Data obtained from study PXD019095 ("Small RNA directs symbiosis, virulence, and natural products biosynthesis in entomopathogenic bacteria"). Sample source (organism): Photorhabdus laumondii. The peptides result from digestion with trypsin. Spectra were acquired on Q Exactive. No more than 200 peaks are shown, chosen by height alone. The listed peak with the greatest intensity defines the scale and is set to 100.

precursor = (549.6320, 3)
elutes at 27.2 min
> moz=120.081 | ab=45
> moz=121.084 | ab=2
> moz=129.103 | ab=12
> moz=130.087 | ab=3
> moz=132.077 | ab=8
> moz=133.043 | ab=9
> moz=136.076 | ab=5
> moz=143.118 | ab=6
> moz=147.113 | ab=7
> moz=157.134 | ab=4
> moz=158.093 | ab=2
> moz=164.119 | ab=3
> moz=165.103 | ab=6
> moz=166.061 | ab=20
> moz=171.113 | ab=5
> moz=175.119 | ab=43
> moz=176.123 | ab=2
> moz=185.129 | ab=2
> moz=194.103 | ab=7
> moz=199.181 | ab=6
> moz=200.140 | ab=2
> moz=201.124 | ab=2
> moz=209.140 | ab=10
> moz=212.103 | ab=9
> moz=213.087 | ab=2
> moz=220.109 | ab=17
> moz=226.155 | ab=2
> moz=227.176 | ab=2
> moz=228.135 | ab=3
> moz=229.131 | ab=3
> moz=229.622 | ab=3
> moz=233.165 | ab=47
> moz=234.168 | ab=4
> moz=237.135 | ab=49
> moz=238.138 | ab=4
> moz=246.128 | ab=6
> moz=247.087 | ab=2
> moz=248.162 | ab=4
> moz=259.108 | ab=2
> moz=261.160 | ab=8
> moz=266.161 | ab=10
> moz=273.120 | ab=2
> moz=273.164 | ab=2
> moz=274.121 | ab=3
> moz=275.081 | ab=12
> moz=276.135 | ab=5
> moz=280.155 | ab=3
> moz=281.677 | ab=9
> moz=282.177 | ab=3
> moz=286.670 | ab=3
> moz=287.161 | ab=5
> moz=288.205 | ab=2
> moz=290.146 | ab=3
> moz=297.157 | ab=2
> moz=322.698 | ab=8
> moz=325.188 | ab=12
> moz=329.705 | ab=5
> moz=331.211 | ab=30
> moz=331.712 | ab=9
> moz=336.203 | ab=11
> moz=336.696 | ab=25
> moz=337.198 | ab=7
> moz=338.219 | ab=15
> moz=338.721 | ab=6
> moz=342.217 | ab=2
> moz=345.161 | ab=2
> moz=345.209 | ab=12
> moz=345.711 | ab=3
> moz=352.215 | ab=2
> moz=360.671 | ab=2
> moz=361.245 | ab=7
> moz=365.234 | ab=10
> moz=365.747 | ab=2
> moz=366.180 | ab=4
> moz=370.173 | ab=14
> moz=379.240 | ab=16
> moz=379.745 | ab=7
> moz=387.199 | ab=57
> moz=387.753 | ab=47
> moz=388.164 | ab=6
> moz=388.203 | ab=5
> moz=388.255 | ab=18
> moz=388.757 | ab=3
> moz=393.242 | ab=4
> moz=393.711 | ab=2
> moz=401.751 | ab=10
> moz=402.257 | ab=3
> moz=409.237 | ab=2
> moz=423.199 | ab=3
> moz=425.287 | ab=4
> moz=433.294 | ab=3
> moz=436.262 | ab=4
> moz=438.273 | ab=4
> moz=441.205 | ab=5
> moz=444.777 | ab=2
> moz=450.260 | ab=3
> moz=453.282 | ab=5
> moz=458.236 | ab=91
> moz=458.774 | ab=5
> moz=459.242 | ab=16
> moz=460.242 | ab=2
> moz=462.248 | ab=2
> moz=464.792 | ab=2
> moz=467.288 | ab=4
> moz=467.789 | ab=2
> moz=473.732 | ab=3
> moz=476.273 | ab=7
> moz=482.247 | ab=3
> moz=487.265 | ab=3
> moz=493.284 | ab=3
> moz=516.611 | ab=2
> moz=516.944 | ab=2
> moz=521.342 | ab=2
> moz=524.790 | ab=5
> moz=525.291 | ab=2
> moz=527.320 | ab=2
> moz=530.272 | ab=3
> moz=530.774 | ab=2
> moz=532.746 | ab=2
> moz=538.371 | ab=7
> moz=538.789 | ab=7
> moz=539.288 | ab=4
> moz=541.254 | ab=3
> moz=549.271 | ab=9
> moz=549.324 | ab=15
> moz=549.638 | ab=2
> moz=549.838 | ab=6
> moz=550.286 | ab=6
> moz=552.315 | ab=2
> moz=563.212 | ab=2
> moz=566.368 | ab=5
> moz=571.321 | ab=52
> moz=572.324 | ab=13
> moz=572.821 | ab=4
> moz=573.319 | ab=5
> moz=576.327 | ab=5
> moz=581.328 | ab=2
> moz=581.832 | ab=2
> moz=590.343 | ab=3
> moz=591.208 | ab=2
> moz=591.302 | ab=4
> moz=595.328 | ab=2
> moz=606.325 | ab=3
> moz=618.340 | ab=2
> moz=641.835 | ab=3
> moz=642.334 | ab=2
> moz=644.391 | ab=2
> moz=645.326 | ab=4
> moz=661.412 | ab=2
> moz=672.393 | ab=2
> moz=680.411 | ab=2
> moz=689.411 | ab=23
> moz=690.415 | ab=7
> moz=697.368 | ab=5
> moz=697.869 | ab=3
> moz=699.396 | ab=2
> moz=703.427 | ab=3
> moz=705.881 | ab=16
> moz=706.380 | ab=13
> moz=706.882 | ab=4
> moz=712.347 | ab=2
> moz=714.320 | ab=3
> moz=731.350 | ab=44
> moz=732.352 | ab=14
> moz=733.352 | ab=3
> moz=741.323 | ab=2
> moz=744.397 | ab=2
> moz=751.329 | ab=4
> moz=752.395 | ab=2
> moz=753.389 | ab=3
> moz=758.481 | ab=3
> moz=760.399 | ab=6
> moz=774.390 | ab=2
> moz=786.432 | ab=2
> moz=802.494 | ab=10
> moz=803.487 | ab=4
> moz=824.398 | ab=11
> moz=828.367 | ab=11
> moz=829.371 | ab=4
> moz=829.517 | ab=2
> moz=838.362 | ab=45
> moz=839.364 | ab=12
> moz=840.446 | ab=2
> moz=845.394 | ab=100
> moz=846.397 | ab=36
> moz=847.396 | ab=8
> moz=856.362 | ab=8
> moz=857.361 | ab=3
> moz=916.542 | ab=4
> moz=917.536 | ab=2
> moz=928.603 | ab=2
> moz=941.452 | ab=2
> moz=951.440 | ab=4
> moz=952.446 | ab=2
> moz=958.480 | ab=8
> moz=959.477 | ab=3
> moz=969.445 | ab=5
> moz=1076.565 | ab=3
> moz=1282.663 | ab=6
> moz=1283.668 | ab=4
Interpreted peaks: 175.119 = y1 +R | 290.146 = y2 +D | 387.199 = y3 +P | 194.103 = y3^2 | 458.236 = y4 +A | 229.622 = y4^2 | 571.321 = y5 +L | 731.350 = y6 +C[Carbamidomethyl] | 366.180 = y6^2 | 845.394 = y7 +N | 423.199 = y7^2 | 958.480 = y8 +I | 1282.663 = y11 +PNL | 641.835 = y11^2 | 705.881 = y12^2 +K | 516.611 = y13^3 +H | 237.135 = b2 +VH | 365.234 = b3 +K | 576.327 = b5 +PN | 689.411 = b6 +L | 345.209 = b6^2 | 802.494 = b7 +I | 401.751 = b7^2 | 916.542 = b8 +N | 458.774 = b8^2 | 1076.565 = b9 +C[Carbamidomethyl] | 538.789 = b9^2 | 595.328 = b10^2 +L | 158.093 = y1-NH3 | 273.120 = y2-NH3 | 370.173 = y3-NH3 | 714.320 = y6-NH3 | 828.367 = y7-NH3 | 941.452 = y8-NH3 | 697.368 = y12-NH3^2 | 280.155 = b5-NH3^2 | 336.203 = b6-H2O^2 | 336.696 = b6-NH3^2 | 393.242 = b7-NH3^2 | 450.260 = b8-NH3^2 | 530.272 = b9-NH3^2 | 209.140 = a2 | 661.412 = a6 | 549.638 = precursor^3 | 157.134 = int. LA-CO | 185.129 = int. LA | 199.181 = int. LI-CO | 200.140 = int. NL-CO | 212.103 = int. PN | 213.087 = int. PD | 226.155 = int. KP | 227.176 = int. LI | 228.135 = int. NL | 246.128 = int. C[Carbamidomethyl]L-CO | 247.087 = int. NC[Carbamidomethyl]-CO | 266.161 = int. HK | 274.121 = int. C[Carbamidomethyl]L | 275.081 = int. NC[Carbamidomethyl] | 282.177 = int. LAP | 325.188 = int. PNL | 345.161 = int. C[Carbamidomethyl]LA | 388.164 = int. INC[Carbamidomethyl] | 438.273 = int. PNLI | 453.282 = int. KPNL | 552.315 = int. PNLIN | 712.347 = int. PNLINC[Carbamidomethyl] | 133.043 = immonium C(cam) | 176.123 = y1 iso1 | 238.138 = b2 iso1 | 337.198 = b6-NH3^2 iso1 | 345.711 = b6^2 iso1 | 388.203 = y3 iso1 | 402.257 = b7^2 iso1 | 459.242 = y4 iso1 | 460.242 = y4 iso2 | 516.944 = y13^3 iso1 | 530.774 = b9-NH3^2 iso1 | 539.288 = b9^2 iso1 | 572.324 = y5 iso1 | 573.319 = y5 iso2 | 642.334 = y11^2 iso1 | 690.415 = b6 iso1 | 697.869 = y12-NH3^2 iso1 | 706.380 = y12^2 iso1 | 706.882 = y12^2 iso2 | 732.352 = y6 iso1 | 733.352 = y6 iso2 | 803.487 = b7 iso1 | 829.371 = y7-NH3 iso1 | 846.397 = y7 iso1 | 847.396 = y7 iso2 | 917.536 = b8 iso1 | 959.477 = y8 iso1 | 1283.668 = y11 iso1
Assignment: VHKPNLINC[Carbamidomethyl]LAPDR
How sure: near certain
Formula: C71H119N23O20S; Precursor mass error: +1.2 ppm; Matched intensity: 58%; Backbone bonds with an ion: 12 of 13; Protein: Outer membrane protein A (ompA, A0A6L9JDQ2); Residues: 333-346; Precursor neutral mass: 1645.874 Da